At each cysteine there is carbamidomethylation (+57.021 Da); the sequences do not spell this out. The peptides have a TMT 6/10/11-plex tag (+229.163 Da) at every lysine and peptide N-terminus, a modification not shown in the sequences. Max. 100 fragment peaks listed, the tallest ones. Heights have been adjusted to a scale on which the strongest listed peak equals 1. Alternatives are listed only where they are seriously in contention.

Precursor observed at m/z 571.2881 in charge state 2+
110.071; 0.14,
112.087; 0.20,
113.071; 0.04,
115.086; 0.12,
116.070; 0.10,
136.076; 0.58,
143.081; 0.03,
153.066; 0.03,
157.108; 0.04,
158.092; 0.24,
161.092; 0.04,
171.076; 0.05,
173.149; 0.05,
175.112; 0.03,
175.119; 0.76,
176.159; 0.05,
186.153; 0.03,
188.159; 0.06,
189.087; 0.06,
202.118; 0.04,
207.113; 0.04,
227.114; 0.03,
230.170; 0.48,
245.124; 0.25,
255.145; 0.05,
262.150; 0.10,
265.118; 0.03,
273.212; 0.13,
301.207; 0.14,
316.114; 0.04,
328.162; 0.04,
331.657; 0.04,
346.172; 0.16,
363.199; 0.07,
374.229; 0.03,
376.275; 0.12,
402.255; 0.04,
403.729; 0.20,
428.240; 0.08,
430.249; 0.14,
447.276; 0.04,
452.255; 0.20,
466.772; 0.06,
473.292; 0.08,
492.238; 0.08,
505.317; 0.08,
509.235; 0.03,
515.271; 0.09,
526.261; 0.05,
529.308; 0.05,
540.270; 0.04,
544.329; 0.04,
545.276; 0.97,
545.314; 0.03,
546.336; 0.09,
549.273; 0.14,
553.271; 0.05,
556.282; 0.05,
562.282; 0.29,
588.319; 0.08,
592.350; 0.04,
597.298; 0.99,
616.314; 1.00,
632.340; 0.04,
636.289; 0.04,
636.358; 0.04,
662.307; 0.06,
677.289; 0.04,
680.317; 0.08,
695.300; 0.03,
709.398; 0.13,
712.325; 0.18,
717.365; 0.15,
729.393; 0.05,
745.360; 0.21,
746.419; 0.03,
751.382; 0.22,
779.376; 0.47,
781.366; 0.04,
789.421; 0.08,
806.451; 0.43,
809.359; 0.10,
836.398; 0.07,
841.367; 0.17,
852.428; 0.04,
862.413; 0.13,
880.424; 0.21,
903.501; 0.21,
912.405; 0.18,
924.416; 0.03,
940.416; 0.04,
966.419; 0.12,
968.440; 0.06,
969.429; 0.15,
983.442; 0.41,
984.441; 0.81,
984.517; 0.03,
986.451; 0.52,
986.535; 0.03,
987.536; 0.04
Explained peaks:
mz,ion
175.12,y1
262.15,y2
363.20,y3
526.26,y4
597.30,y5
712.33,y6
841.37,y7
301.21,b1
430.25,b2
545.28,b3
616.31,b4
779.38,b5
880.42,b6
157.11,y1-H2O
158.09,y1-NH3
245.12,y2-NH3
346.17,y3-NH3
509.24,y4-NH3
695.30,y6-NH3
862.41,b6-H2O
273.21,a1
402.26,a2
588.32,a4
751.38,a5
852.43,a6
562.28,parent-H2O++
161.09,int. TS-CO
171.08,int. TS-H2O
189.09,int. TS
265.12,int. YT
316.11,int. EDA
112.09,immonium R-NH3
136.08,immonium Y
230.17,whole tag
Peptide: AEDAYTSR
Estimated probability: 99%
Mass error: +0.2 ppm
Matched intensity: 56%
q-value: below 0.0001
Organism: Mus musculus
Neutral mass: 1140.562 Da

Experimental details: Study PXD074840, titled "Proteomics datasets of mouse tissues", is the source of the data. The sample was prepared from Mus musculus. Sample details: strain: C57BL/6N; sex: male and female mixed in TMT set. The protease used was trypsin. MS2 spectra: HCD, acquired on Orbitrap Exploris 240.